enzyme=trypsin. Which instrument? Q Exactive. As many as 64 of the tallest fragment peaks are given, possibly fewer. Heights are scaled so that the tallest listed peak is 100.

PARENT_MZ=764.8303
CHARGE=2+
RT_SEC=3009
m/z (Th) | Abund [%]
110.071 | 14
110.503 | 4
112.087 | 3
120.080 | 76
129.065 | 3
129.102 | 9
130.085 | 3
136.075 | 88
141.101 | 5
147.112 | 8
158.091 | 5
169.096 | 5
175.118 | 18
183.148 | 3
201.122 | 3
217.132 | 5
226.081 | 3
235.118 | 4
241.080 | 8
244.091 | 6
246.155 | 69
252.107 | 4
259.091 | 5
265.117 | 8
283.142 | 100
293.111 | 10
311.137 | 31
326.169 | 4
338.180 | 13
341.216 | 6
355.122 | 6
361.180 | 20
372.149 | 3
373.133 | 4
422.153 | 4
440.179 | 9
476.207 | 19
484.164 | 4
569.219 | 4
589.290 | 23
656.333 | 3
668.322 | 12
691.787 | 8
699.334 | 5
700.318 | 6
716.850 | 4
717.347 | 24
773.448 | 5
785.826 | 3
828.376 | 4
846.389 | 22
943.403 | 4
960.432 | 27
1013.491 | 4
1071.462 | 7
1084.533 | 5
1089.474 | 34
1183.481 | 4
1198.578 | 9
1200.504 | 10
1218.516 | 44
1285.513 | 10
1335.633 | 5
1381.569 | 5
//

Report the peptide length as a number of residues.
Peptide length = 12 residues.

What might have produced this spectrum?
FYEENEQLDDAR
How sure: 99%

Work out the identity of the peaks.
112.09	imm R-17
120.08	imm F
136.08	imm Y
158.09	y_1-17
175.12	y_1
226.08	int. EN-18
241.08	int. EE-18
244.09	int. EN
246.16	y_2
259.09	int. EE
265.12	int. YE-28
283.14	a_2
293.11	int. YE
311.14	b_2
355.12	int. EEN-18
361.18	y_3
372.15	int. NEQ
373.13	int. EEN
422.15	int. YEE
440.18	b_3
476.21	y_4
569.22	b_4
589.29	y_5
699.33	y_6-18
700.32	y_6-17
717.35	y_6
828.38	y_7-18
846.39	y_7
943.40	y_8-17
960.43	y_8
1071.46	y_9-18
1089.47	y_9
1200.50	y_10-18
1218.52	y_10
1381.57	y_11

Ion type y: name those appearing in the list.
y1, y2, y3, y4, y5, y6, y7, y8, y9, y10 and y11.

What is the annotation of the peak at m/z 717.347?
The peak at m/z 717.347 is the ion y_6, which here means the last 6 residues (QLDDAR), charge 1+.

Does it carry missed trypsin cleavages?
None.

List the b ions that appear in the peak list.
b2, b3 and b4.